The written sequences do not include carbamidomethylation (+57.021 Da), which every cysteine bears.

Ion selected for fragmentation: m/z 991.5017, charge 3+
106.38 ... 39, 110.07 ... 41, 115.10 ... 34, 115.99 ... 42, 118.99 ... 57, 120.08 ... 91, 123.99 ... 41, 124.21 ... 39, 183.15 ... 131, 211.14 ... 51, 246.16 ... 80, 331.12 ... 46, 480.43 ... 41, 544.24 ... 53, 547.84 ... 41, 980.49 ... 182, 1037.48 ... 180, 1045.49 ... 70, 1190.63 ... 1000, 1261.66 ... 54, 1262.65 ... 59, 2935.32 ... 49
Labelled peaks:
  246.16 y2 +AR
  980.49 y9
  1190.63 y11 +PI
  1261.66 y12 +A
  1037.48 b10
  183.15 int. PI-28
  211.14 int. PI
  331.12 int. SQD
  110.07 immonium H
  120.08 immonium F
Top hit: IVGHATQSQDPSEFTLAPIGAMTNLFAR
Match probability: 60%
Other possibilities: nothing close
Neutral mass: 2971.483 Da

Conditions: Proteolysis: trypsin. For these measurements the instrument was Orbitrap Fusion. Multiply charged fragments may be listed at their singly charged m/z, since the data were charge-deconvoluted.